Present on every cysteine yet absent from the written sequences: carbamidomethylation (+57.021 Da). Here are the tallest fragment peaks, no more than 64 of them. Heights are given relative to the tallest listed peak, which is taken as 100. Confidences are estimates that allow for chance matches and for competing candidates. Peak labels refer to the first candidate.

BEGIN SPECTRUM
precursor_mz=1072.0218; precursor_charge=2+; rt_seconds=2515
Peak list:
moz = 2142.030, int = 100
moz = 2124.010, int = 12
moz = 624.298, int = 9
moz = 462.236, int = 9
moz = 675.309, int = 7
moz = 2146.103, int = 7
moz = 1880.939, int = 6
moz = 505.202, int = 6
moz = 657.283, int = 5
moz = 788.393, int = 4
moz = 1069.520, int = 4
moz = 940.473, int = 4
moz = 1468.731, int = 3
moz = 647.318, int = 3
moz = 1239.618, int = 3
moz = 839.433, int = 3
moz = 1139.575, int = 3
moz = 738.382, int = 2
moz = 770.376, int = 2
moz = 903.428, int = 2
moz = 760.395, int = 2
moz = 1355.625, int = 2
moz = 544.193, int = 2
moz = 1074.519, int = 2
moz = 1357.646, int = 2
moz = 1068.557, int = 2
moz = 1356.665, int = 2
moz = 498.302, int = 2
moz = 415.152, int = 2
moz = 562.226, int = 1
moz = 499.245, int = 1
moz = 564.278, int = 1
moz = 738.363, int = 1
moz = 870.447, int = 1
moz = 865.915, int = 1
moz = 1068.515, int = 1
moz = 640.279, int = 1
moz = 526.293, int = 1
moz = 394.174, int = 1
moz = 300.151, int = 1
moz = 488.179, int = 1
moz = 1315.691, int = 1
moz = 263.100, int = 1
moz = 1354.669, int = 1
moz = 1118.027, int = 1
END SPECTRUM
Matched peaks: y3 +WQ(deam)K (462.236); y5 +LY (738.382); y6 +T (839.433); y7 +T (940.473); y8 +Q (1068.515); y9 +A (1139.575); y11 +DT (1355.625); y12 +I (1468.731); y17 (1880.939); b2 +FD (263.100); b5 +GGQ (505.202); b6 +G (562.226); b7 +L (675.309); b8 +I (788.393); b9 +D (903.428); b5-NH3 (488.179); b8-H2O (770.376); a7 (647.318); a8 (760.395); internal TLYW (564.278)
Possible identities:
1. FDGGQGLIDTAQTTLYWQ(deam)K (confidence 95%)
Molecular formula: C97H143N23O32 | Error: +1.0 ppm | Intensity explained: 28% | Cleavages seen: 12 of 18 | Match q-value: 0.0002 | From protein: TonB-dependent outer membrane channel HutA (hutA, A0A0H3CA06) | Position in protein: 319-337 | Protein's organism: Caulobacter vibrioides | Order not fixed by the main ion series: F1-D2, G3-Q5, L15-Y16, W17-K19

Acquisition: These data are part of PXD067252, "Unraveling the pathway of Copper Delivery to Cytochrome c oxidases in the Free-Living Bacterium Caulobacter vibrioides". The sample was sourced from Caulobacter vibrioides NA1000. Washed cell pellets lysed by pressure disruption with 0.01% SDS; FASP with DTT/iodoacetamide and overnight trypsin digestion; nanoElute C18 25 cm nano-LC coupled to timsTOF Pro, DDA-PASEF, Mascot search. Sample details: strain: NA1000; material: whole cells. Proteins were proteolysed with trypsin. Mass spectrometer: timsTOF Pro.